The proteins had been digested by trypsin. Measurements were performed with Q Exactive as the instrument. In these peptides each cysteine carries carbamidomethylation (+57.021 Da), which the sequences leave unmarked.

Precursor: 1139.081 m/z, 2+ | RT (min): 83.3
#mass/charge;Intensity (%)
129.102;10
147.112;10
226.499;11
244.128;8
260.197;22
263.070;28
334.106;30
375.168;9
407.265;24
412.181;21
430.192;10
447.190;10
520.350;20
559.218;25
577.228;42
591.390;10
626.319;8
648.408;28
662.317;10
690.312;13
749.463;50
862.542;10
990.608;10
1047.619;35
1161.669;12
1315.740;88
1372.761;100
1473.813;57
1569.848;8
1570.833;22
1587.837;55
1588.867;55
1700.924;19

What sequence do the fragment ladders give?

In neutral form, the 2+ precursor at m/z 1139.081 has a mass of 2276.147 Da.

Here is the y series, read from the C-terminus and starting from water plus a proton (19.018):
y1 147.112: +128.094 = K
y2 260.197: +113.085 = L/I
y3 407.265: +147.068 = F
y4 520.350: +113.085 = L/I
y5 591.390: +71.040 = A
y6 648.408: +57.018 = G
y7 749.463: +101.055 = T
y8 862.542: +113.079 = L/I
y? 990.608: +128.066 = a mass that would fit Q, or A + G
y? 1047.619: +57.011 = G
y? 1161.669: +114.050 = N
y? 1315.740: +154.071 = a mass that would fit G + P
y? 1372.761: +57.021 = G
y? 1473.813: +101.052 = T
y? 1587.837: +114.024 = N
y? 1700.924: +113.087 = L/I
Last y ion to MH+: 576.23 = residues left unassigned

The b-ion series, read from the N-terminus, with a start of 1.007 (one proton):
b? 244.128: +243.121 = a mass that would fit D + K, or G + W, or R + S
b? 430.192: +186.064 = a mass that would fit W, or A + D, or E + G
b? 577.228: +147.036 = M(+15.99)
b? 690.312: +113.084 = L/I

Result: {243.121}{186.064}M[+15.9949]LNTG{154.071}NG{128.066}LTGALFLK, incomplete where a mass is shown. Read L as L or I.

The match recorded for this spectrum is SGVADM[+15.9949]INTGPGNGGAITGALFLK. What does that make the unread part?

Gap 243.121 -> SGV (243.122)
Gap 186.064 -> AD (186.064)
Gap 154.071 -> PG (154.074)
Gap 128.066 -> GA (128.059)
Its calculated mass is 2276.147 Da, and the precursor gives 2276.147.

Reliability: confident
Marked peaks:
* 147.112 = y1
* 260.197 = y2
* 407.265 = y3
* 520.350 = y4
* 591.390 = y5
* 648.408 = y6
* 749.463 = y7
* 862.542 = y8
* 990.608 = y10
* 1047.619 = y11
* 1161.669 = y12
* 1315.740 = y14
* 1372.761 = y15
* 1473.813 = y16
* 1587.837 = y17
* 1700.924 = y18
* 244.128 = b3
* 430.192 = b5
* 577.228 = b6
* 690.312 = b7
* 129.102 = y1-18
* 1569.848 = y17-18
* 1570.833 = y17-17
* 412.181 = b5-18
* 559.218 = b6-18
* 626.319 = b7-64
* 662.317 = a7
* 263.070 = int DM[+15.9949]
* 334.106 = int ADM[+15.9949]
* 375.168 = int M[+15.9949]IN
* 447.190 = int ADM[+15.9949]I